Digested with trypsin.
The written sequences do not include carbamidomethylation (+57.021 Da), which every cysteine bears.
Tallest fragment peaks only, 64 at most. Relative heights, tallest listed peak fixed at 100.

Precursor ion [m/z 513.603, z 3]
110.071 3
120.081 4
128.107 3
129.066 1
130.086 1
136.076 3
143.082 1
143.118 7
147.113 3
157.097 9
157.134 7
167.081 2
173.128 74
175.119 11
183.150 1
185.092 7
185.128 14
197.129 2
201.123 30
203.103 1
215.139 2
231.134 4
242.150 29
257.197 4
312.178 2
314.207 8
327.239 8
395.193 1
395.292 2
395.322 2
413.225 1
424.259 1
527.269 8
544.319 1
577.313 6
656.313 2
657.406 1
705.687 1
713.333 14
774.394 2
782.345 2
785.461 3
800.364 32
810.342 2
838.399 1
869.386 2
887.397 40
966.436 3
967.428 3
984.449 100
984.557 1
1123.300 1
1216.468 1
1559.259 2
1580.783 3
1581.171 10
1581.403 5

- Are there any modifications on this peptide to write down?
  No.

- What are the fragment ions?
  y1+ +R 175.12, y2+ +H 312.18, y3+ +T 413.23, y4+ +N 527.27, y5+ +E 656.31, y6+ +G 713.33, y7+ +S 800.36, y8+ +S 887.40, y9+ +P 984.45, b2+ +SL 201.12, b3+ +L 314.21, y8-H2O+ 869.39, y9-H2O+ 966.44, y9-NH3+ 967.43, b5-H2O+ 424.26, a2+ 173.13, internal AG 129.07, internal PS-CO 157.10, internal LA-CO 157.13, internal PS-H2O 167.08, internal PS 185.09, internal LA 185.13, internal LAG 242.15, immonium H 110.07

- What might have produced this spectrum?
  SLLAGLPSSGENTHR
Confidence: high, 99%